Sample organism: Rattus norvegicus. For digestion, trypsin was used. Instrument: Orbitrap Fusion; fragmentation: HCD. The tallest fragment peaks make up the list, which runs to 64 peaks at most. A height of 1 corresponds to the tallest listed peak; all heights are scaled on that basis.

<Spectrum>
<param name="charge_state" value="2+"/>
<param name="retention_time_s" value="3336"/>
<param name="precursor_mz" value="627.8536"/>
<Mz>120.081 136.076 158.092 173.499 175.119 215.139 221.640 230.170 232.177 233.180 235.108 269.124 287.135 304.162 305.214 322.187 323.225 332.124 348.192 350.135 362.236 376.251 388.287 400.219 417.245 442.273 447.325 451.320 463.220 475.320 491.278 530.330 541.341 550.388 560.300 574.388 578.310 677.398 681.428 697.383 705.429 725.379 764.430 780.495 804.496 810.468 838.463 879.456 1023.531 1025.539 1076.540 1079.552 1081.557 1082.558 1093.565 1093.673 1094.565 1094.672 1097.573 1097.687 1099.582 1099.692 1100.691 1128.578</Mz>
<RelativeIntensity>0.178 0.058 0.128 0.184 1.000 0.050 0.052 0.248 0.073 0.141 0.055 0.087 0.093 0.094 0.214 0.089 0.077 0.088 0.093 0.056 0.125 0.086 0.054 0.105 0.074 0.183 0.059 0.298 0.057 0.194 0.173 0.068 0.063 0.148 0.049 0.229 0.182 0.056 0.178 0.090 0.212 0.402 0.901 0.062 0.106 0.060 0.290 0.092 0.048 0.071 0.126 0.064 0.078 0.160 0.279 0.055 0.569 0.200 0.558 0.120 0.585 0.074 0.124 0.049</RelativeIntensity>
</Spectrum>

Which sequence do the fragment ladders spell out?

Converting the precursor at m/z 627.8536 (2+) to neutral mass gives 1253.693 Da.

Here is the y series, read from the C-terminus and starting from water plus a proton (19.018):
y1 175.119: +156.101 = R
y2 304.162: +129.043 = E
y3 417.245: +113.083 = L/I
y4 530.330: +113.085 = L/I
y5 677.398: +147.068 = F
y6 764.430: +87.032 = S
y7 879.456: +115.026 = D
Subtracting the last y ion from MH+: 375.24 = A with the terminal +304.21

Start at 1.007 (a proton) and follow the b series from the N-terminus:
b1 376.251: +375.244 = A with the terminal +304.21
b2 491.278: +115.027 = D
b3 578.310: +87.032 = S
b4 725.379: +147.069 = F
b5 838.463: +113.084 = L/I
The whole peptide (MH+ - H2O) lies 398.23 above the last b ion, matching an unresolved gap

The peptide in the match is (tmtpro)-ADSFLLER, at 1253.694 Da by calculation. The ladders do not distinguish L from I.

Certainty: confident
Fragment ions:
y1 175.119
y6 764.430
b4 725.379
b5 838.463
cleaved tag 305.214
b3 578.310
Imm-F 120.081
b2 491.278
y1-NH3 158.092
y3-NH3 400.219
y2 304.162
SFL internal 348.192
y2-NH3 287.135
y7 879.456
a4 697.383
DSF-H2O internal 332.124
b1 376.251
y3 417.245
y4 530.330
a5 810.468
DSFL internal 463.220
DSF internal 350.135
y5 677.398
b3-H2O 560.300